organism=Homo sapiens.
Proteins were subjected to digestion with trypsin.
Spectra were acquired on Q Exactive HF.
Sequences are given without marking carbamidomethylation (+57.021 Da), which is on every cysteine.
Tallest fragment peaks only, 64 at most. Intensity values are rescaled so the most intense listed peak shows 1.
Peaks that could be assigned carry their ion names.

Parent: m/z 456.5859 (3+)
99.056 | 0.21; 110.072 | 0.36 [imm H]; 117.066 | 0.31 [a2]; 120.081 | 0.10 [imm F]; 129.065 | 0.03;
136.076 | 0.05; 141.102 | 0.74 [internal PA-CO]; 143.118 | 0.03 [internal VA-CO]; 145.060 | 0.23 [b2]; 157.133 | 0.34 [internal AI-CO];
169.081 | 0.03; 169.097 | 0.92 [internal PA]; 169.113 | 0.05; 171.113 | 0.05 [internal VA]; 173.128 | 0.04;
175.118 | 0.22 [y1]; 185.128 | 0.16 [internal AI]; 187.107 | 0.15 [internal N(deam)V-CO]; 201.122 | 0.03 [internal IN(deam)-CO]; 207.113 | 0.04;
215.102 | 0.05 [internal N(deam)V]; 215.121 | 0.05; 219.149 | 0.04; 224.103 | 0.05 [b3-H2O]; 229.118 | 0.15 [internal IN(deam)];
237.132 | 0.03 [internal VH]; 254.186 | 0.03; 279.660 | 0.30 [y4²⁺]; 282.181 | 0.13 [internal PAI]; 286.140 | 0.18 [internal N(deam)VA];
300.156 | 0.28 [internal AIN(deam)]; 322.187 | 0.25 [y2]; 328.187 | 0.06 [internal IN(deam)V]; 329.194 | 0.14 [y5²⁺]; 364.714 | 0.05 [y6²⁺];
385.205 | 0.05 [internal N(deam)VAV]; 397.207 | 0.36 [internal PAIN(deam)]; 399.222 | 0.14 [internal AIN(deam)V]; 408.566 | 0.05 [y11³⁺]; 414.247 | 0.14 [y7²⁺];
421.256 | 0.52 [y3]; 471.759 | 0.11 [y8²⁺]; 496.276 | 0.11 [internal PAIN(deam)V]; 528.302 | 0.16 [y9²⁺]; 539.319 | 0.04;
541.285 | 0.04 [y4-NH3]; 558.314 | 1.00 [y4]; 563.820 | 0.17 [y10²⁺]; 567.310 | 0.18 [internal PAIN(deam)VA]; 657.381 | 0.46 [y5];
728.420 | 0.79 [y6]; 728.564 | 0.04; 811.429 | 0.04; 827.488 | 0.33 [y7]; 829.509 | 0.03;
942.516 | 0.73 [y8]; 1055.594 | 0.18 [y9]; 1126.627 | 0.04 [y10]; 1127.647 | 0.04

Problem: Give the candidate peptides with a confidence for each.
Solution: GSPAIN(deam)VAVHVFR
Confidence: high, 99%